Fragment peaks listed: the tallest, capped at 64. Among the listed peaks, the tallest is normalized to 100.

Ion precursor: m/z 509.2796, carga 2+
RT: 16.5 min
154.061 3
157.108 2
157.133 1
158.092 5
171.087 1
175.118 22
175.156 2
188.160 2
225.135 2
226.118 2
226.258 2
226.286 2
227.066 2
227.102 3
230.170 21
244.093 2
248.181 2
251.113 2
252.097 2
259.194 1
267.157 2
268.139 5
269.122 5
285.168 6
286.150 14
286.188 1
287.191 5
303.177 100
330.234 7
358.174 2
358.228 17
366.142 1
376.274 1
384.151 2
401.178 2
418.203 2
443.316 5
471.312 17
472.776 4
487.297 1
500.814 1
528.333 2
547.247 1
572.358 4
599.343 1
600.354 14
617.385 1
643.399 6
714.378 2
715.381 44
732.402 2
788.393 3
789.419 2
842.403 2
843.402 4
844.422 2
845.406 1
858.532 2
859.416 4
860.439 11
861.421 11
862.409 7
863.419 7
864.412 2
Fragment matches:
- 175.12: y1 +R
- 303.18: y2 +Q
- 418.20: y3 +D
- 547.25: y4 +E
- 287.19: b1 +[+229.1629]-G
- 358.23: b2 +A
- 471.31: b3 +I
- 600.35: b4 +E
- 715.38: b5 +D
- 157.11: y1-H2O
- 158.09: y1-NH3
- 285.17: y2-H2O
- 286.15: y2-NH3
- 401.18: y3-NH3
- 259.19: a1
- 330.23: a2
- 443.32: a3
- 572.36: a4
- 244.09: int DQ
- 230.17: tag ion
Candidate: [+229.1629]-GAIEDQR (99%)
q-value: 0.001
From protein: Angiomotin-like protein 2 (AMOTL2, Q9Y2J4)
Position in protein: 446-452
Species: Homo sapiens
Precursor neutral mass: 1016.545 Da
Residues whose order the peaks leave open: none

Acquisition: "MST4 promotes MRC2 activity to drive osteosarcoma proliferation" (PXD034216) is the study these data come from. organism=Homo sapiens. Conditions of this sample: strain: SaOS-2; material: osteosarcoma cells; tmt mix: MST4 overexpression and empty vector control, three replicates each. Digested with trypsin. Mass spectrometer: Orbitrap Fusion. Fragmentation method: HCD.